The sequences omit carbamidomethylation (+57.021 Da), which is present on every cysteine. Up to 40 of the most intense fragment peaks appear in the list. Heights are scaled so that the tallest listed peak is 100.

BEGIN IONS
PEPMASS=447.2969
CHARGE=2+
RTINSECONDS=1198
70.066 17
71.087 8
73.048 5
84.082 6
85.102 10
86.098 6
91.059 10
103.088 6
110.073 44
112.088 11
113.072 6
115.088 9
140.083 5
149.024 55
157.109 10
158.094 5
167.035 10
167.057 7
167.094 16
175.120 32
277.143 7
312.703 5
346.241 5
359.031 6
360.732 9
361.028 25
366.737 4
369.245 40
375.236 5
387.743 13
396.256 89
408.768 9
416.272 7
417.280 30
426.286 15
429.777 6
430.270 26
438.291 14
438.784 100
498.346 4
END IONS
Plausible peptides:
1. RPRPVLR	unlikely, 25%
Measured neutral mass: 892.579 Da
Interpreted peaks: y1 (175.120) | y6++ (369.245) | y1-H2O (157.109) | y1-NH3 (158.094) | y6-NH3++ (360.732) | parent-H2O++ (438.291) | parent-NH3++ (438.784) | Imm-P (70.066) | Imm-L/I (86.098) | Imm-R-NH3 (112.088)

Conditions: Material from Mus musculus was analysed. Sample details: strain: AML12; material: extracellular vesicles from hepatocyte conditioned medium; genotype: wild type; medium: serum-free medium; time: 48 h conditioning; extract: ultracentrifugation EV pellet. Enzyme: trypsin. The data come from Q Exactive.